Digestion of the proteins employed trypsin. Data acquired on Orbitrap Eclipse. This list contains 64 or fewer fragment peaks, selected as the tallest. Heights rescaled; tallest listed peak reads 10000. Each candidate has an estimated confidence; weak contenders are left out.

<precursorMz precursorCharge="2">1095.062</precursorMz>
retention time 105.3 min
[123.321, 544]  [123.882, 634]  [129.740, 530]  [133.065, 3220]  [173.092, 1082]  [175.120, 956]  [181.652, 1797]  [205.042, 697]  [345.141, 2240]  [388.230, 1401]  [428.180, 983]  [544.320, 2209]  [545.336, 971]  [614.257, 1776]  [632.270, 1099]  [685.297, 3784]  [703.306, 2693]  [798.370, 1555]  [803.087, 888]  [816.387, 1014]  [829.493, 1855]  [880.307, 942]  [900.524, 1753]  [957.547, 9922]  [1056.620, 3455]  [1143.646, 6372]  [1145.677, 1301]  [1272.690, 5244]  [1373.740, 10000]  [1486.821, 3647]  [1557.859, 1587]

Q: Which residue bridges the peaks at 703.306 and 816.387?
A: Between the peaks lies a gap of 113.081, matching leucine or isoleucine (L/I), for which the residue mass is 113.084.

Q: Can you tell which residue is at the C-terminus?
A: R (arginine).

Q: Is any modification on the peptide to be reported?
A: No modifications to list.

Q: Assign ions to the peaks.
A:
m/z 175.120: y1
m/z 388.230: y4
m/z 544.320: y6
m/z 829.493: y9
m/z 900.524: y10
m/z 957.547: y11
m/z 1056.620: y12
m/z 1143.646: y13
m/z 1272.690: y14
m/z 1373.740: y15
m/z 1486.821: y16
m/z 1557.859: y17
m/z 173.092: b2
m/z 345.141: b4
m/z 632.270: b6
m/z 703.306: b7
m/z 816.387: b8
m/z 428.180: b5-H2O
m/z 614.257: b6-H2O
m/z 685.297: b7-H2O

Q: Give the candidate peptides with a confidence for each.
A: TAGDTWAITESVGATALGVAAAR
Reliability: secure